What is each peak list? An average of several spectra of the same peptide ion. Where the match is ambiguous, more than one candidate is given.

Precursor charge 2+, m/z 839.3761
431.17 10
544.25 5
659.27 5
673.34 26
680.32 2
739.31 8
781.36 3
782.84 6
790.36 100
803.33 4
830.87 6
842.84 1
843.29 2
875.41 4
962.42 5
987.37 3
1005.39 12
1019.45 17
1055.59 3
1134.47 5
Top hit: LSDDIDGSSDPDADKK (99%)
Elemental formula: C67H108N18O32
Calculated monoisotopic mass: 1676.7377 Da
Share of listed intensity explained: 51%
Bond coverage: 8 of 15
Stretches of unproven order: S9-D10, P11-K16
Assignments: 673.34 [y6], 875.41 [y8], 962.42 [y9], 1019.45 [y10], 1134.47 [y11], 739.31 [y14(2+)], 782.84 [y15(2+)], 431.17 [b4], 544.25 [b5], 659.27 [b6], 803.33 [b8], 1005.39 [b10], 987.37 [b10-18], 830.87 [precursor-17(2+)]

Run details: The material is from Zea mays. The fragments were produced by CID.